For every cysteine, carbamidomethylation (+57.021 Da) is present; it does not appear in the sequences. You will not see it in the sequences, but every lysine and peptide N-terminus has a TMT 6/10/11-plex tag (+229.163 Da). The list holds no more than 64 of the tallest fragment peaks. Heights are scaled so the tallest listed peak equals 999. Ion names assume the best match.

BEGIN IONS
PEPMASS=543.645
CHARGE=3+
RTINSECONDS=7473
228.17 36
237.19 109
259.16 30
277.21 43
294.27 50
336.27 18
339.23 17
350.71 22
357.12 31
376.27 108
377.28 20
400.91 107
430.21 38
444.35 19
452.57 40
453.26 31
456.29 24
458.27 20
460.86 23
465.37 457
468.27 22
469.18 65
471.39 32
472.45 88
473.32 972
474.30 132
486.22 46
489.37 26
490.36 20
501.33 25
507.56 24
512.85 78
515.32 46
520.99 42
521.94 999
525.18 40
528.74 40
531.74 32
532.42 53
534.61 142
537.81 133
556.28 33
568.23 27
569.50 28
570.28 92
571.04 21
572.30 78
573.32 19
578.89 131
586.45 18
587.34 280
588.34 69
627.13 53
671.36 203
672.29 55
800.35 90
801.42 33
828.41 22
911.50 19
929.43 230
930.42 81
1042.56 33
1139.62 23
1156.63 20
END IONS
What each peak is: y1+ +K (376.27) | y2+ +P (473.32) | y2++ (237.19) | y3+ +N (587.34) | y3++ (294.27) | y4++ +L (350.71) | b2+ +EA (430.21) | b3+ +A (501.33) | b4+ +A (572.30) | b5+ +V (671.36) | b6+ +E (800.35) | b6++ (400.91) | b7+ +E (929.43) | b7++ (465.37) | b8+ +L (1042.56) | b8++ (521.94) | b9+ +N (1156.63) | b9++ (578.89) | b8-H2O++ (512.85) | y3-NH3+ or b9-H2O++ (570.28) | precursor-H2O+++ (537.81) | y1+ M+1 (377.28) | y2+ M+1 (474.30) | b4+ M+1 (573.32) | y3+ M+1 (588.34) | b5+ M+1 (672.29) | b6+ M+1 (801.42) | b7+ M+1 (930.42)
Rank 1: EAAAVEELNPK
Probability: 99%
Other candidates: none
Molecular formula: C66[13C]8H123N15[15N]2O23
Intensity explained: 78%
Bond coverage: 9 of 10
From protein: Nucleosome assembly protein 1-like 4 (Nap1l4, Q5U2Z3)
Residues whose order the peaks leave open: E1-A2

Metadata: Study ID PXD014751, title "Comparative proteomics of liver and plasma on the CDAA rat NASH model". Organism: Rattus norvegicus. Sample conditions: strain: Han Wistar (RjHan:WI); time: 12 weeks on diet; diet: CDAA and CSAA animals mixed in one TMT plex. Protease: trypsin. Run on Orbitrap Fusion Lumos, fragmented with CID. Fragment masses are of low resolution, good to about 0.5 m/z.